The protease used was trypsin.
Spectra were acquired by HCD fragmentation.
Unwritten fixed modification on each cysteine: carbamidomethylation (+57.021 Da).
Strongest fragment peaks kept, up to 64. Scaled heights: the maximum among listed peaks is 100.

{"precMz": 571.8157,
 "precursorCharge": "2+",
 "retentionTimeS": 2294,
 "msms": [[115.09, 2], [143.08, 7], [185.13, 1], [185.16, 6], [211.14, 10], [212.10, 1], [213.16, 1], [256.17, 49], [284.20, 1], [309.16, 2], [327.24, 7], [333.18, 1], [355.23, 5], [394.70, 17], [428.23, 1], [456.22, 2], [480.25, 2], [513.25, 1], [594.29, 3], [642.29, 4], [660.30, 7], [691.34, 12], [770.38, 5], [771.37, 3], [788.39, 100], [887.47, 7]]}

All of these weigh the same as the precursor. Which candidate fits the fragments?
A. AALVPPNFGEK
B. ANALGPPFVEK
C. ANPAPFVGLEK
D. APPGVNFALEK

A
Matching the b and y ions to the spectrum gives 10 for A, 0 for B, 0 for C and 0 for D.

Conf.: confident, 99%
Annotation: 115.09 a2; 143.08 b2; 185.13 internal-AL; 185.16 internal-LV-CO; 212.10 internal-PN; 213.16 internal-LV; 256.17 b3; 284.20 internal-ALV; 309.16 internal-PPN; 327.24 a4; 333.18 y3; 355.23 b4; 394.70 y7^2; 456.22 internal-PPNF; 480.25 y4; 513.25 internal-PPNFG; 594.29 y5; 642.29 internal-PPNFGE; 691.34 y6; 770.38 y7-H2O; 771.37 y7-NH3; 788.39 y7; 887.47 y8